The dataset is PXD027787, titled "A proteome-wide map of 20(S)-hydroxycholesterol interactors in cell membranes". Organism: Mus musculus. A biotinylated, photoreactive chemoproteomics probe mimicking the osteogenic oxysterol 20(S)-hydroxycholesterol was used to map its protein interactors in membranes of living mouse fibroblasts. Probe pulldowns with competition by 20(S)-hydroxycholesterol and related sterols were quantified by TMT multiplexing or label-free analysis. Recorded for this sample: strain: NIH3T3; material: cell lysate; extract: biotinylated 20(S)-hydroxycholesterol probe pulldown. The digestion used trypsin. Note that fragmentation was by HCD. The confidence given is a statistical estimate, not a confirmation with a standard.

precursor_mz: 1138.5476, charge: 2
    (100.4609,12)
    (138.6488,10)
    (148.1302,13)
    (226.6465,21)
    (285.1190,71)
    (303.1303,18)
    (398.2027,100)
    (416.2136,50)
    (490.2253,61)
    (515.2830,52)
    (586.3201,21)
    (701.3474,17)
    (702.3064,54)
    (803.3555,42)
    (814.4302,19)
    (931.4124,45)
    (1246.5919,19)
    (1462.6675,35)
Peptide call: [+43.0058]-SATIVADLSETTIQTPDGEER
Est. probability: 90%
Formula: C93H154N26O40
Monoisotopic mass: 2275.0816 Da
Error: -0.4 ppm
Source protein: Aladin (Aaas, P58742)
Protein positions: 374-394
Fragment ions: 490.2253 -> y4+, 702.3064 -> y6+, 803.3555 -> y7+, 931.4124 -> y8+, 1246.5919 -> y11+, 1462.6675 -> y13+, 303.1303 -> b3+, 416.2136 -> b4+, 515.2830 -> b5+, 586.3201 -> b6+, 701.3474 -> b7+, 814.4302 -> b8+, 285.1190 -> b3-H2O+, 398.2027 -> b4-H2O+